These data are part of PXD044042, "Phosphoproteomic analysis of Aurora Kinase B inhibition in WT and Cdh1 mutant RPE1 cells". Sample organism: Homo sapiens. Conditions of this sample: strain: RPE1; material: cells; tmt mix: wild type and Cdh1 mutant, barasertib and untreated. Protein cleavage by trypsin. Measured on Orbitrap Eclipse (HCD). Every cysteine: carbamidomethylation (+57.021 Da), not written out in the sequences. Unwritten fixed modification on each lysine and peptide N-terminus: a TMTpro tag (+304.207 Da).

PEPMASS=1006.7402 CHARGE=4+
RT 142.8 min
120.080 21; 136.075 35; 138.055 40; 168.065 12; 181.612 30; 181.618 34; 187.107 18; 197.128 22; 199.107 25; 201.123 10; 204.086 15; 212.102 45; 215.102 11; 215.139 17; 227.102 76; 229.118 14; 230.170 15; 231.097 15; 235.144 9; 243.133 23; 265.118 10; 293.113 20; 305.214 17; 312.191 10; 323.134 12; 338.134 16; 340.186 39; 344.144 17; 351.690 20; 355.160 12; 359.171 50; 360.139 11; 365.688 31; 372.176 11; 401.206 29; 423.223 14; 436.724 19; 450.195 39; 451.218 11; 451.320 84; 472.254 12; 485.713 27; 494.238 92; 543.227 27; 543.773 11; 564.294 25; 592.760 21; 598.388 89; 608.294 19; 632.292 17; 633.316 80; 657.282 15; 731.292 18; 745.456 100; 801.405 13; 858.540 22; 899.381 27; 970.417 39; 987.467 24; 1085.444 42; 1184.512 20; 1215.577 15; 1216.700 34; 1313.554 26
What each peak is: 451.320 = y1, 598.388 = y2, 745.456 = y3, 858.540 = y4, 1216.700 = y7, 564.294 = b3, 731.292 = b4, 899.381 = b6, 970.417 = b7, 1085.444 = b8, 1184.512 = b9, 1313.554 = b10, 633.316 = b4-H3PO4, 801.405 = b6-H3PO4, 987.467 = b8-H3PO4, 1215.577 = b10-H3PO4, 187.107 = int(DV-CO), 199.107 = int(EP-CO), 201.123 = int(VT), 212.102 = int(PN), 215.102 = int(DV), 215.139 = int(EI-CO), 227.102 = int(EP), 229.118 = int(VE), 231.097 = int(TE), 243.133 = int(EI), 265.118 = int(EY-CO), 293.113 = int(EY), 340.186 = int(PEI), 344.144 = int(DVE), 355.160 = int(PAAD), 359.171 = int(PNF), 360.139 = int(TEE), 372.176 = int(EIE), 472.254 = int(PNFI), 632.292 = int(PEIYE), 120.080 = F immonium, 136.075 = Y immonium, 305.214 = whole tag
Best hit: GSDS(+79.97)PAADVEIEYVTEEPEIYEPNFIFFK - 90%
Modified residues: phosphorylation on S4 | Molecular formula: C170[13C]14H270N33[15N]4O61P | Source protein: Splicing factor 3B subunit 2 (SF3B2, Q13435) | Precursor neutral mass: 4022.932 Da | Stretches of unproven order: G1-D3, P5-A6, I11-E22, P23-F25